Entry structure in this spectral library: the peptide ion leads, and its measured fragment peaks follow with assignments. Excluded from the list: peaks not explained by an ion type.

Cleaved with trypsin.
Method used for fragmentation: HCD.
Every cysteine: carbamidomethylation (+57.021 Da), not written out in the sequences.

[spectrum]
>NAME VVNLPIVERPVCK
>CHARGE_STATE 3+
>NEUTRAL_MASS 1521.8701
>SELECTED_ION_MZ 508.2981
m/z 549.313 intensiteit 100 "y(9)++"
m/z 171.149 intensiteit 94 "a(2)+"
m/z 1097.614 intensiteit 75 "y(9)+"
m/z 887.478 intensiteit 62 "y(7)+"
m/z 199.145 intensiteit 27 "b(2)+"
m/z 1000.553 intensiteit 24 "y(8)+"
m/z 788.411 intensiteit 19 "y(6)+"
m/z 313.188 intensiteit 16 "b(3)+"
m/z 503.264 intensiteit 11 "y(4)+"
m/z 654.362 intensiteit 10 "y(11)-NH3++"
Chance of being right: 0.98

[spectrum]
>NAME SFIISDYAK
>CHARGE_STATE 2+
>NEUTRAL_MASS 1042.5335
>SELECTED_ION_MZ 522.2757
m/z 207.113 intensiteit 100 "a(2)+"
m/z 120.081 intensiteit 87 "imm(F)"
m/z 696.357 intensiteit 41 "y(6)+"
m/z 147.113 intensiteit 39 "y(1)+"
m/z 583.273 intensiteit 35 "y(5)+"
m/z 235.108 intensiteit 35 "b(2)+"
m/z 233.166 intensiteit 33 "internal FI-CO"
m/z 129.103 intensiteit 32 "y(1)-H2O+"
m/z 809.443 intensiteit 32 "y(7)+"
m/z 130.087 intensiteit 22 "y(1)-NH3+"
m/z 136.076 intensiteit 21 "imm(Y)"
m/z 201.124 intensiteit 20 "y(2)-NH3+"
m/z 199.180 intensiteit 12 "internal II-CO"
m/z 381.215 intensiteit 11 "y(3)+"
m/z 218.151 intensiteit 8 "y(2)+"
m/z 261.159 intensiteit 7 "internal FI"
m/z 348.194 intensiteit 7 "b(3)+"
m/z 496.244 intensiteit 7 "y(4)+"
m/z 366.130 intensiteit 7 "internal SDY"
m/z 437.166 intensiteit 6 "internal SDYA"
m/z 200.140 intensiteit 6 "y(2)-H2O+"
m/z 227.175 intensiteit 6 "internal II"
m/z 316.151 intensiteit 6 "internal ISD"
Chance of being right: 0.99